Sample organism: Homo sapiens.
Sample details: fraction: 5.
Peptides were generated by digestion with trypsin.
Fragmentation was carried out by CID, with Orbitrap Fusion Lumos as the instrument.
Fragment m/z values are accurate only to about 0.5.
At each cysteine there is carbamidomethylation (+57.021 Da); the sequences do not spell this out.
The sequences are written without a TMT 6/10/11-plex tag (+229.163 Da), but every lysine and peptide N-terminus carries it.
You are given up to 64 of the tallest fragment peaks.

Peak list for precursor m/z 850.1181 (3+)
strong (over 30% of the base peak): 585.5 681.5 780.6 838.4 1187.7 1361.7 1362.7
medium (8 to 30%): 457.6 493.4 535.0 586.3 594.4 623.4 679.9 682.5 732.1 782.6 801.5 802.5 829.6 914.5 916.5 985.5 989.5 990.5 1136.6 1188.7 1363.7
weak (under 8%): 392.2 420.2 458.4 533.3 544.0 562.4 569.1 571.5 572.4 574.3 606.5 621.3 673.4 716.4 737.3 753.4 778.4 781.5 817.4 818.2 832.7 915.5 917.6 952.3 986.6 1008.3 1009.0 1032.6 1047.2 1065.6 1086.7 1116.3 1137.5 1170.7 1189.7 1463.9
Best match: GWVTQIATTPQFPDMILSASR [0.99]
Mods: only the fixed ones
Calculated monoisotopic mass: 2547.3358 Da
Precursor mass error: -1.3 ppm
Matched intensity: 54%
Backbone bonds with an ion: 11 of 20
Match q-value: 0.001
Species: Homo sapiens
Identified fragments: y4 = 420.2, b7++ = 493.4, y5 = 533.3, y10++ = 569.1, b3 = 572.4, b9++ = 594.4, b4 = 673.4, y12++ = 681.5, y13++ = 732.1, b12++ = 780.6, y14++ = 782.6, b5 = 801.5, b5 isotope = 802.5, y15++ = 818.2, b6 = 914.5, b6 isotope = 915.5, b7 = 985.5, b7 isotope = 986.6, y9 = 989.5, y9 isotope = 990.5, b8 = 1086.7, y10 = 1136.6, y10 isotope = 1137.5, b9-NH3 = 1170.7, b20++ or b9 = 1187.7, y12 = 1361.7, y12 isotope = 1362.7